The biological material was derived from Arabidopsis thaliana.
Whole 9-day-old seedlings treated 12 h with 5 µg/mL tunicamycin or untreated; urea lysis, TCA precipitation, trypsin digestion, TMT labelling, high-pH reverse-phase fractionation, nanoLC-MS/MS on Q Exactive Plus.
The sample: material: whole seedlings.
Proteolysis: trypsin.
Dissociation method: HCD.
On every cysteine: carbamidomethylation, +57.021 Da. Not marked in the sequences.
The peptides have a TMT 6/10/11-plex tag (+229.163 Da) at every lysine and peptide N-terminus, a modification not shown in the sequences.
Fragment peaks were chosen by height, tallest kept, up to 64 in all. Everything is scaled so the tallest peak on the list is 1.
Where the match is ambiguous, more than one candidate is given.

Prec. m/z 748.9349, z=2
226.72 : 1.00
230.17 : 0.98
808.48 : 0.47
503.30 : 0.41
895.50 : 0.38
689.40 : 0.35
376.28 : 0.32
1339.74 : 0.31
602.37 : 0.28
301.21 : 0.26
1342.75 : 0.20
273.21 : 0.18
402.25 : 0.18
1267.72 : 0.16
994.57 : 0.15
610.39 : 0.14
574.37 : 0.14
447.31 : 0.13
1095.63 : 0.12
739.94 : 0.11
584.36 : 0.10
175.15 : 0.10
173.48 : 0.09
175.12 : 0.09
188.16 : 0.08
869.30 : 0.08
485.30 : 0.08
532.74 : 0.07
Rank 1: ATTVSPTYAK
Estimated probability: 0.99
Elemental formula: C62[13C]8H115N13[15N]2O20; Theoretical neutral mass: 1495.8652 Da; Error: -6.6 ppm; Intensity explained: 69%; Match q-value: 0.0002; Measured neutral mass: 1495.855 Da
Interpreted peaks:
230.17	cleaved tag
273.21	a1
301.21	b1
376.28	y1
402.25	b2
447.31	y2
485.30	b3-H2O
503.30	b3
574.37	a4
584.36	b4-H2O
602.37	b4
610.39	y3
689.40	b5
739.94	precursor-H2O²⁺
808.48	y5
895.50	y6
994.57	y7
1095.63	y8